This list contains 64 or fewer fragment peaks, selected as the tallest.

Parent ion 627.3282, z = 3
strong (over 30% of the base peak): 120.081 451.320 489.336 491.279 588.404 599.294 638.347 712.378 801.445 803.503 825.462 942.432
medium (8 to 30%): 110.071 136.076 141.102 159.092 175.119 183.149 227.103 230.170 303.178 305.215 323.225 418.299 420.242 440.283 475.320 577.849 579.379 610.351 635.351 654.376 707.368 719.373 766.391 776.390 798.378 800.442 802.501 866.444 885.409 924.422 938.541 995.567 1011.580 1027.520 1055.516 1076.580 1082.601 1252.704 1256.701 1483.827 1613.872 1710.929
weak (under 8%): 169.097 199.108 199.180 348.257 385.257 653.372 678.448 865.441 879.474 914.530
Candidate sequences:
  (tmtpro)-DAFC(cam)SGLLIYNFR [confident]
Calculated mass: 1878.9623 Da; Matched intensity: 47%; Bond coverage: 10 of 12; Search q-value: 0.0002; From protein: Ubiquitin-associated domain-containing protein 2 (Ubac2, F7FKE7); Protein positions: 81-93; Species: Rattus norvegicus; Observed mass: 1878.963 Da; Order taken from the database: Y10-F12
Fragment matches:
Imm-F 120.081
Imm-Y 136.076
y1+ 175.119
whole tag 305.215
b1+ 420.242
b2+ 491.279
y4+ 599.294
a3+ 610.351
b3+ 638.347
y5+ 712.378
b4+ 798.378
y6+ 825.462
b5+ 885.409
b6-H2O+ 924.422
y7+ 938.541
b6+ 942.432
y8+ 995.567
a7+ 1027.520
b7+ 1055.516
y9+ 1082.601

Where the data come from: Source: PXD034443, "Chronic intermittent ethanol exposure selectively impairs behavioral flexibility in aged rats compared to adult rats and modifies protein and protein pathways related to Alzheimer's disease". This one is from Rattus norvegicus. Recorded for this sample: material: hippocampus; time: young adult (8 weeks old at start); tmt mix: ethanol gavage and water gavage rats; fraction: 13. Digestion was done with trypsin. Instrument: Q Exactive HF.